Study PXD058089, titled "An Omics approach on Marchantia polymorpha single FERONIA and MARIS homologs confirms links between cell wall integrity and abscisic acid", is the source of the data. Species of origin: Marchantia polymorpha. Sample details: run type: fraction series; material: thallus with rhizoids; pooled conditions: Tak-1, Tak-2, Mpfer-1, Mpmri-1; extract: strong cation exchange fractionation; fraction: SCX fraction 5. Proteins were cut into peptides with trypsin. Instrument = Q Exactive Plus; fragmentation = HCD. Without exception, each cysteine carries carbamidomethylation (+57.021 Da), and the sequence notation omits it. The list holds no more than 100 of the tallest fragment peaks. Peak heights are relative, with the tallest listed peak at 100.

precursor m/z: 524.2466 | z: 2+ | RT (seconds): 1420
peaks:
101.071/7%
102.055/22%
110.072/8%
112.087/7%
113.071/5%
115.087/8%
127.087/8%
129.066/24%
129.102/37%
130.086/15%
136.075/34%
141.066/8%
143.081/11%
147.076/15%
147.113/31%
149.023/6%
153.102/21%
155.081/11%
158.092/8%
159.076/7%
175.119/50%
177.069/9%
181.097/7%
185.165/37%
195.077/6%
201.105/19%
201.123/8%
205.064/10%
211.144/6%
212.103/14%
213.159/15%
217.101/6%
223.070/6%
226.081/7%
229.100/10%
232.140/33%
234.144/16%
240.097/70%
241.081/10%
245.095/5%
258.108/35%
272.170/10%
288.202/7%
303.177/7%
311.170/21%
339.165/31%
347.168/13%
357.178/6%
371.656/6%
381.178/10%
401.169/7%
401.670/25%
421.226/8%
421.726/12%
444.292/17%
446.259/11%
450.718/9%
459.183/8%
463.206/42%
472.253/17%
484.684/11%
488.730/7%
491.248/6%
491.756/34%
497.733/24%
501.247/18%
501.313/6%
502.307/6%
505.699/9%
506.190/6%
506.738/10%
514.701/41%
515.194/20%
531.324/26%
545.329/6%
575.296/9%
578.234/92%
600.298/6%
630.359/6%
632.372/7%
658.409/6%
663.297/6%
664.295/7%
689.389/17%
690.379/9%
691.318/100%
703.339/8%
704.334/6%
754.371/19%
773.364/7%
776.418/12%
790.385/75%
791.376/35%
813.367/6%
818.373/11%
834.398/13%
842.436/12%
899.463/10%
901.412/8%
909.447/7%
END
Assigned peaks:
175.119: y1
303.177: y2
463.206: y3
578.234: y4
691.318: y5
790.385: y6
258.108: b2
357.178: b3
158.092: y1-NH3
773.364: y6-NH3
901.412: y7-NH3
450.718: y7-H2O++
240.097: b2-H2O
241.081: b2-NH3
339.165: b3-H2O
102.055: a1
101.071: immonium Q
112.087: immonium R-NH3
Peptide: EQVLDCQR 0.99
Calculated monoisotopic mass: 1046.4815 Da | Precursor mass error: -2.7 ppm | Bond coverage: 6 of 7 | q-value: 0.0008 | Stretches of unproven order: E1-Q2